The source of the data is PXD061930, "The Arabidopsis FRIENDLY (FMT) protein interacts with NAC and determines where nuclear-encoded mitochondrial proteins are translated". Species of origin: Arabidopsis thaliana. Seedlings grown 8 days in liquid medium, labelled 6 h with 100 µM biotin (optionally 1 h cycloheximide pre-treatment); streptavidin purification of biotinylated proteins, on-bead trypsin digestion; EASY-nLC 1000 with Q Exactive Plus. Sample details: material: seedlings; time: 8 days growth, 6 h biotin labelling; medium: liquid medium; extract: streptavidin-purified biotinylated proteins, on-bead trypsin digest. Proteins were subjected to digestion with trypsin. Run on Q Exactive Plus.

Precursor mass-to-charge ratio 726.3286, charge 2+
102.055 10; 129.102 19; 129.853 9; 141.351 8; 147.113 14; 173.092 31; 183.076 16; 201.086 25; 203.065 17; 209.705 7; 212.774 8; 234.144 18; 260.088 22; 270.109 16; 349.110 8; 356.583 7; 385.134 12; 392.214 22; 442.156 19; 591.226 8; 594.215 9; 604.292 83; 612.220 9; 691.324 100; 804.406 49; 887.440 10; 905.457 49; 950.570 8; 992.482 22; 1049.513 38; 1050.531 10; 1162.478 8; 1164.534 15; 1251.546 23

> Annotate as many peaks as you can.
{"147.11": "y1 +K", "234.14": "y2 +S", "392.21": "y4 +SA", "604.29": "y6 +PD", "691.32": "y7 +S", "804.41": "y8 +L", "905.46": "y9 +T", "992.48": "y10 +S", "1049.51": "y11 +G", "1164.53": "y12 +D", "201.09": "b2 +EA", "129.10": "y1-H2O", "887.44": "y9-H2O", "183.08": "b2-H2O", "270.11": "b3-H2O", "385.13": "b4-H2O", "442.16": "b5-H2O", "102.06": "a1", "173.09": "a2", "203.07": "internal SD", "260.09": "internal SDG"}

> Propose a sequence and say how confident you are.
{"EASDGSTLSPDSASK": "99%"}

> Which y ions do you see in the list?
y1, y2, y4, y6, y7, y8, y9, y10, y11 and y12.

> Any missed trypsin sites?
Missed sites: 0.

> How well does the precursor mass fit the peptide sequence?
Theoretical m/z 726.3284; mass error +0.2 ppm.